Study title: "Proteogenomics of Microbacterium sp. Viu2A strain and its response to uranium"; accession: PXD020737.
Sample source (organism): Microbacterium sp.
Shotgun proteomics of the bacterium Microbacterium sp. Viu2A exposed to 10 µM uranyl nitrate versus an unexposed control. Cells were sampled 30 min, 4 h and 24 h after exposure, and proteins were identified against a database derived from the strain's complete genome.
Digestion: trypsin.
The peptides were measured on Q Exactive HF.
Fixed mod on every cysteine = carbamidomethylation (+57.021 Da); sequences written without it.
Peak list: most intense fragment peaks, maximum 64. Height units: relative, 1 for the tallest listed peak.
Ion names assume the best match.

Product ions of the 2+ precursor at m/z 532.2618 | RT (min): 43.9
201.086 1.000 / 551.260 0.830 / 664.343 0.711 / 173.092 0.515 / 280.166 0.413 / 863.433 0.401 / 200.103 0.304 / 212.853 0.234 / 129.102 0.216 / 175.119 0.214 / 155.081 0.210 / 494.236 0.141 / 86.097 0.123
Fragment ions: 86.10 -> Imm-L/I, 173.09 -> a2, 175.12 -> y1, 200.10 -> internal AQ, 201.09 -> b2, 494.24 -> y4, 551.26 -> y5, 664.34 -> y6, 863.43 -> y8
Leading candidate: AEAQLGGFDR
Match probability: 99%
Modified residues: none
Formula: C45H70N14O16
Error: -0.4 ppm
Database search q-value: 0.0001
Source protein: Urocanate hydratase (hutU, A0AAJ6ANV2)
Location: 328-337
Residues the ladder does not order: A1-E2, A3-Q4, G7-D9